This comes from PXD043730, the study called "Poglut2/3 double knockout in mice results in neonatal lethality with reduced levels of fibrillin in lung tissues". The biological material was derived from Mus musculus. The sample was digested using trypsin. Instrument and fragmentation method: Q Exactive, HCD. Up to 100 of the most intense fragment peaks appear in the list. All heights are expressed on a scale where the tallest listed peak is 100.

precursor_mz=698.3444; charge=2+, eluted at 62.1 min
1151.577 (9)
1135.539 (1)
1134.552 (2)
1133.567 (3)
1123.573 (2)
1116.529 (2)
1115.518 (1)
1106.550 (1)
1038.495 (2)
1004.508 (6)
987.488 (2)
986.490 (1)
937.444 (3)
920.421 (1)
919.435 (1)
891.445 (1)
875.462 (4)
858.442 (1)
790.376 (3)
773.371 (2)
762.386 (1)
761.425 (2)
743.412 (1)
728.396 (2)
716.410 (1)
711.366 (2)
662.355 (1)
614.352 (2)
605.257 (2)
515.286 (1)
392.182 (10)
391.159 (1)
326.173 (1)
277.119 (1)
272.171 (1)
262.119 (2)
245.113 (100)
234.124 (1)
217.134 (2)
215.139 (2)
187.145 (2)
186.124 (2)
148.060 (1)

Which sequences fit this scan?
LTGKDVNFEFPE
Chance of being right: 99%

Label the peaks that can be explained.
* 245.113 = y2
* 392.182 = y3
* 1151.577 = b10
* 1004.508 = b9
* 875.462 = b8
* 1133.567 = b10-H2O
* 614.352 = b6
* 187.145 = a2
* 987.488 = b9-NH3
* 1134.552 = b10-NH3
* 215.139 = b2
* 728.396 = b7
* 1123.573 = a10
* 711.366 = b7-NH3
* 262.119 = NF internal
* 186.124 = GK internal
* 986.490 = b9-H2O
* 515.286 = b5
* 148.060 = y1
* 858.442 = b8-NH3
* 277.119 = FE internal
* 391.159 = NFE internal
* 234.124 = NF-CO internal

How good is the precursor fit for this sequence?
From the calculated m/z, 698.3432, an error of +1.8 ppm follows.

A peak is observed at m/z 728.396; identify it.
The ion b7 gives the peak at m/z 728.396; it corresponds to the first 7 residues (LTGKDVN), charge 1+.

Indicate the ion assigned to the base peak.
The m/z 245.113 peak is y2, meaning the last 2 residues (PE), charge 1+.

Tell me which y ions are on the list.
y1, y2 and y3.